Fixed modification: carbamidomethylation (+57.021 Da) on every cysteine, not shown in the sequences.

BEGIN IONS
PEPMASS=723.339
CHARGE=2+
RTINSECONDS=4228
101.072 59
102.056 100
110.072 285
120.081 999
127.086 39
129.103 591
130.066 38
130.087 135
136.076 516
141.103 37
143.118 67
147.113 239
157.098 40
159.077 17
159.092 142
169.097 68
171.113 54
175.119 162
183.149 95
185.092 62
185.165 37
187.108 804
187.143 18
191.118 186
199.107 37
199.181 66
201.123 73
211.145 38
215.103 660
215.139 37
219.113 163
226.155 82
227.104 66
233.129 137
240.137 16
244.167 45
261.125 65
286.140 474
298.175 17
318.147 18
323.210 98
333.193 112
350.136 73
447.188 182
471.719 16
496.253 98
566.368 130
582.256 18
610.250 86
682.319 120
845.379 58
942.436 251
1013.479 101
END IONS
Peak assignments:
147.113,y1 +K
333.193,y2 +W
496.253,y3 +Y
682.319,y5 +GE
845.379,y6 +Y
942.436,y7 +P
471.719,y7^2
1013.479,y8 +A
215.103,b2 +DV
286.140,b3 +A
129.103,y1-18
130.087,y1-17
187.108,a2
141.103,int AP-28
143.118,int VA-28
169.097,int AP
171.113,int VA
191.118,int AF-28
219.113,int AF
233.129,int PY-28
261.125,int PY
318.147,int PYG
350.136,int YGE
447.188,int PYGE
610.250,int PYGEY
102.056,Imm-E
120.081,Imm-F
136.076,Imm-Y
159.092,Imm-W
Likeliest peptide: DVAFAPYGEYWK (prob. 99%)
Modified residues: none
Calculated monoisotopic mass: 1444.6663 Da
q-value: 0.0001
Order not fixed by the main ion series: D1-V2, G8-E9

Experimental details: The sample was taken from Arabidopsis thaliana. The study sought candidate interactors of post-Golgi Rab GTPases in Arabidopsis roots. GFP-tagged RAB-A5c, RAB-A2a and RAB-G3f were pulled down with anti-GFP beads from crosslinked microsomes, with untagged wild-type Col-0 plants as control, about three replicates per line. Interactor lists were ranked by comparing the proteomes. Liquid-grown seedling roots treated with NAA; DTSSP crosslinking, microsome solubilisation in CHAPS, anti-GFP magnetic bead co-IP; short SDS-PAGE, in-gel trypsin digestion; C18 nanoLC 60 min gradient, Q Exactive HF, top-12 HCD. Experimental condition: strain: Col-0; material: roots; treatment: naphthyl acetic acid; dose: 5 µM; time: 3 days after treatment (17 days growth); medium: 0.3x Murashige and Skoog, 1% sucrose, liquid; extract: anti-GFP co-immunoprecipitation of crosslinked microsomes. The sample was digested using trypsin.